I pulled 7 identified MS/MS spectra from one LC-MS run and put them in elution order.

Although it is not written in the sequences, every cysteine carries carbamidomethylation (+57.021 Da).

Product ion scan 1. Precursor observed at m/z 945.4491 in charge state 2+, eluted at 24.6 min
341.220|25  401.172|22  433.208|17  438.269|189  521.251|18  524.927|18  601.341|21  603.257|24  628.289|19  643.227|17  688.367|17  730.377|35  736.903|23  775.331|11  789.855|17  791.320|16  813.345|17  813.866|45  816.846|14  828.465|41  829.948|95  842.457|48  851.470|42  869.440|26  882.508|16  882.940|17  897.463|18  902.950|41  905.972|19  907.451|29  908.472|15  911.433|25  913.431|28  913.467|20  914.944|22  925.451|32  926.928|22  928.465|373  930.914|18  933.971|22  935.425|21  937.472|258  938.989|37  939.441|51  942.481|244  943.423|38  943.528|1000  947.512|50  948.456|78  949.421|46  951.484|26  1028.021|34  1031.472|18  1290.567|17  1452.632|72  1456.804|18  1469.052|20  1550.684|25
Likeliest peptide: VYTSSTSYRDEYPPPK
Assignment confidence: fairly confident
Backbone bonds with an ion: 4 of 15
Peak annotations: 341.220: y3 +PPK | 438.269: y4 +P | 601.341: y5 +Y | 730.377: y6 +E | 1452.632: b12 | 775.331: b13²⁺ +P | 433.208: b4-H2O

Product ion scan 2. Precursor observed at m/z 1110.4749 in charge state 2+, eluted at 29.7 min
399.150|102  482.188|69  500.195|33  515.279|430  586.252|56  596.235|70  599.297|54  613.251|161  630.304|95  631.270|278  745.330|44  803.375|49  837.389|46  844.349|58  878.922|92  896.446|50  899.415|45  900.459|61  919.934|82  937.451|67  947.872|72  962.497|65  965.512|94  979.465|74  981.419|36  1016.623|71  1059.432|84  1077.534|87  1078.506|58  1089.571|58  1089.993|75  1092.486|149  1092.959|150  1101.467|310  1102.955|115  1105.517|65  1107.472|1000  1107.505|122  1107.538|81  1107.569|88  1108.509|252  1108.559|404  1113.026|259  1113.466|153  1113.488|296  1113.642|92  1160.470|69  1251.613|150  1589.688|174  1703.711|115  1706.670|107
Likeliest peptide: QAESTNPSDETDSLDDPSPSK
Assignment confidence: fairly confident
Backbone bonds with an ion: 7 of 20
Peak annotations: 515.279: y5 | 630.304: y6 +D | 745.330: y7 +D | 1589.688: y15 | 1703.711: y16 +N | 631.270: b6 | 1059.432: b10 | 1160.470: b11 +T | 399.150: b4-NH3 | 500.195: b5-NH3 | 613.251: b6-H2O | 1101.467: precursor-H2O²⁺

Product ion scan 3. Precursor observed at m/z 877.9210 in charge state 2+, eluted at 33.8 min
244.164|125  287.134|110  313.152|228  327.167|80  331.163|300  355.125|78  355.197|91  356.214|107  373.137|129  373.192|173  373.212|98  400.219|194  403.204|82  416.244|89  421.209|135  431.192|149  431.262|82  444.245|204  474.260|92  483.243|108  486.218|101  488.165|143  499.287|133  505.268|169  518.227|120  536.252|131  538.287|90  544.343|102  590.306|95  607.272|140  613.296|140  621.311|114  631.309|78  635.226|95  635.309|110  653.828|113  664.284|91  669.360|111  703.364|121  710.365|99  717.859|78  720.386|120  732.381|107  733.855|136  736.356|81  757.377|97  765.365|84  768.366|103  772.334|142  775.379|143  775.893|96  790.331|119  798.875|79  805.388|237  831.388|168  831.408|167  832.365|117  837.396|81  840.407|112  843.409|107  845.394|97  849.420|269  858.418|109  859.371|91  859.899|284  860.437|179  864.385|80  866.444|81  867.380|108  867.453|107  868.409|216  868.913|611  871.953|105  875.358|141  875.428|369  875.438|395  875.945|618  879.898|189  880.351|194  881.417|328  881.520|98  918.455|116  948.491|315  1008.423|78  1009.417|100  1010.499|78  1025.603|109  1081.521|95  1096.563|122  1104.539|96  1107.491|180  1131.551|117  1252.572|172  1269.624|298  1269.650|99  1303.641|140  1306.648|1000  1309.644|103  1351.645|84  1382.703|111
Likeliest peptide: ENELSSFVEVHEAHK
Assignment confidence: fairly confident
Backbone bonds with an ion: 6 of 14
Peak annotations: 621.311: y5 | 720.386: y6 +V | 849.420: y7 +E | 948.491: y8 +V | 1269.624: y11 +SSF | 635.309: y11²⁺ | 1382.703: y12 +L | 373.137: b3 +ENE | 486.218: b4 +L | 703.364: y6-NH3 | 831.408: y7-H2O | 355.125: b3-H2O | 790.331: b7-NH3 | 868.913: precursor-H2O²⁺

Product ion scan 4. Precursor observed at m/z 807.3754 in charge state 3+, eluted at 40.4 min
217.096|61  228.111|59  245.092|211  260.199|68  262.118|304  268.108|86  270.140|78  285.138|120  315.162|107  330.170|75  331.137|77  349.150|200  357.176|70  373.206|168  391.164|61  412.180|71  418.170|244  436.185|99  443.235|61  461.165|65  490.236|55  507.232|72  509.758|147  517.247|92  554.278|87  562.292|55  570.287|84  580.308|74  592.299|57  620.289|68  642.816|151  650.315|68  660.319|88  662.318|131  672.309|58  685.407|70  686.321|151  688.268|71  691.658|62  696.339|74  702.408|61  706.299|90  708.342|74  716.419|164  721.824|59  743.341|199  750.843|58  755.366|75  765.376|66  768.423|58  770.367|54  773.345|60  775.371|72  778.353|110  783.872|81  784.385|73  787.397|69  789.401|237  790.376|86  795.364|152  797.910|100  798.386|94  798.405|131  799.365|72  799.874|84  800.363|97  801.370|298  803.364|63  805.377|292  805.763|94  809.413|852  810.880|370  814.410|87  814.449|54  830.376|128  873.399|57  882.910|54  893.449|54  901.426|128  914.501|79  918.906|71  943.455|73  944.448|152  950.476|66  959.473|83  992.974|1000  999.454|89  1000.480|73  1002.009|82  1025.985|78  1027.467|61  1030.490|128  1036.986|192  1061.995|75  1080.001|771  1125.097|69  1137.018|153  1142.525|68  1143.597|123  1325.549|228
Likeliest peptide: FNSSPSSLTGHDDSSSEIHIFR
Assignment confidence: fairly confident
Backbone bonds with an ion: 8 of 21; Protein match: Sister-chromatid cohesion protein 3 (SCC3, O82265)
Peak annotations: 685.407: y5 | 814.449: y6 +E | 721.824: y12²⁺ | 944.448: y17²⁺ | 992.974: y18²⁺ +P | 1080.001: y20²⁺ +SS | 1137.018: y21²⁺ +N | 262.118: b2 +FN | 349.150: b3 +S | 436.185: b4 +S | 1027.467: y19-H2O²⁺ | 245.092: b2-NH3 | 331.137: b3-H2O | 418.170: b4-H2O | 803.364: b8-NH3 | 801.370: precursor-H2O³⁺

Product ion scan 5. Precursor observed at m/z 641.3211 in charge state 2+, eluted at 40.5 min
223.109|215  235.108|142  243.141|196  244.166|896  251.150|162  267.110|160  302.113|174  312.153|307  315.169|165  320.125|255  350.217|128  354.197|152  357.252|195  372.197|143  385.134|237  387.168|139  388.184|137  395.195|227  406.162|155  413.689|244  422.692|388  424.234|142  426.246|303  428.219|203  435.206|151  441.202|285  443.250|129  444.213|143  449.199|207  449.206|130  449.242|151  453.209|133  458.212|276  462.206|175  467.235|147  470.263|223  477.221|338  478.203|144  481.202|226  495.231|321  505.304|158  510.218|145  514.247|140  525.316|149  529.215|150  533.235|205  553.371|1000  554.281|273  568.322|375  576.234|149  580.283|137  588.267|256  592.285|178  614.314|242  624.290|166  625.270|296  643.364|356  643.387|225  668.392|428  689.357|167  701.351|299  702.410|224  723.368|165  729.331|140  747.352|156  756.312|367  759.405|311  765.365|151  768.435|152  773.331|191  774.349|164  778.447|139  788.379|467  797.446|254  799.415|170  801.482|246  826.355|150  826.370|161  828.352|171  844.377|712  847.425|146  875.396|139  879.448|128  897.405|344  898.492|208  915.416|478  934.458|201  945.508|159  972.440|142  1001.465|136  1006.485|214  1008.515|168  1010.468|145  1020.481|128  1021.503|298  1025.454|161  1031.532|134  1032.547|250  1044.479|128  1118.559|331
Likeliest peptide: YSSFEDPVIPK
Assignment confidence: confident
Backbone bonds with an ion: 7 of 10
Peak annotations: 244.166: y2 +PK | 357.252: y3 +I | 553.371: y5 +PV | 668.392: y6 +D | 797.446: y7 +E | 1031.532: y9 +SF | 1118.559: y10 +S | 320.125: b3-H2O | 1020.481: b9-H2O | 223.109: a2

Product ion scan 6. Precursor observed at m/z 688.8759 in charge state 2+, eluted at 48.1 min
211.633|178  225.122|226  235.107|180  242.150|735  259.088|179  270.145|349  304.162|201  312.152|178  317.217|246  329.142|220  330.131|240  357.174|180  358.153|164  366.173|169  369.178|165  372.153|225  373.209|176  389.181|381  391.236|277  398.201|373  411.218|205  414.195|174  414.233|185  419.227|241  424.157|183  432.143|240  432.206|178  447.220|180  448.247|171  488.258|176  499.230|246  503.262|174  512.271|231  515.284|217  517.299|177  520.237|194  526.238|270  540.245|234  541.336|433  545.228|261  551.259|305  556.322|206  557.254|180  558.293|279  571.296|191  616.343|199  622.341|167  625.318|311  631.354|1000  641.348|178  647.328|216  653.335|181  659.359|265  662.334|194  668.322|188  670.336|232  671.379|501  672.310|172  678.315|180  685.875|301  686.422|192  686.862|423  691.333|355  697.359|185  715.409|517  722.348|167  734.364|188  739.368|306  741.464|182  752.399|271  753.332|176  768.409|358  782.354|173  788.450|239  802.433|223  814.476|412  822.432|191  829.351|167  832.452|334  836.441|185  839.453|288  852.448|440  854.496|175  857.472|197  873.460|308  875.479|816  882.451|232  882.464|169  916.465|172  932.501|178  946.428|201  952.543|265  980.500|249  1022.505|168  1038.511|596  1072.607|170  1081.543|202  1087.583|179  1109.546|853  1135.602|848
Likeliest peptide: IQLM[Oxidation]SVGSDLLGK
Assignment confidence: fairly confident
Backbone bonds with an ion: 5 of 12
Peak annotations: 317.217: y3 +LGK | 788.450: y8 | 875.479: y9 +S | 1022.505: y10 +M[Oxidation] | 1135.602: y11 +L | 242.150: b2 +IQ | 671.379: y7-H2O | 857.472: y9-H2O | 225.122: b2-NH3 | 571.296: b5-H2O

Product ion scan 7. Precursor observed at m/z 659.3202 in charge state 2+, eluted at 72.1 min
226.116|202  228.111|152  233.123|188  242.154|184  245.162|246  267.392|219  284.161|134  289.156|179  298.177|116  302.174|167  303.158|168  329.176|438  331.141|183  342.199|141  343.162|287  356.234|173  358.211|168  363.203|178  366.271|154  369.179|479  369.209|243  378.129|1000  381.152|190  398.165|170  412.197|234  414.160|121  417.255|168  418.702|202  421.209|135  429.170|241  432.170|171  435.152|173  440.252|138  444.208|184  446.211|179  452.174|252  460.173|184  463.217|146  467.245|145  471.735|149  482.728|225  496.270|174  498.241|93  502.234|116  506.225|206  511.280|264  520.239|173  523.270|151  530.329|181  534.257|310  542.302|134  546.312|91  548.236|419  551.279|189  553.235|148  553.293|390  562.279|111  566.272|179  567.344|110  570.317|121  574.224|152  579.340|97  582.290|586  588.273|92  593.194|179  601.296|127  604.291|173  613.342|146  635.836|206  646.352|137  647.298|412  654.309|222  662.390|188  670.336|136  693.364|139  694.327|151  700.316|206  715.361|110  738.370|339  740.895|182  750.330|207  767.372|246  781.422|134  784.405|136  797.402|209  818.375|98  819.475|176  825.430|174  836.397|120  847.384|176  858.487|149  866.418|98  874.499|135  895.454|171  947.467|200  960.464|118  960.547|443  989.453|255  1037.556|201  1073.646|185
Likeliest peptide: DDFLGVINDPAAA
Assignment confidence: fairly confident
Backbone bonds with an ion: 5 of 12
Peak annotations: 329.176: y4 | 444.208: y5 +D | 378.129: b3 +DDF | 548.236: b5 +LG | 647.298: b6 +V | 989.453: b9 +IND | 654.309: y7-NH3 | 520.239: a5

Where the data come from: The sample comes from Arabidopsis thaliana. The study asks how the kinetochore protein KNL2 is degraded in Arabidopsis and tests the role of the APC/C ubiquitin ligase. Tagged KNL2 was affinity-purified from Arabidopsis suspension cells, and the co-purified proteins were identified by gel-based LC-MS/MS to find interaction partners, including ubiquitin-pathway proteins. Recorded for this sample: extract: IgG bead affinity purification, in-gel tryptic digest. The peptides come from proteins digested with trypsin. The experiment used maXis as its mass spectrometer.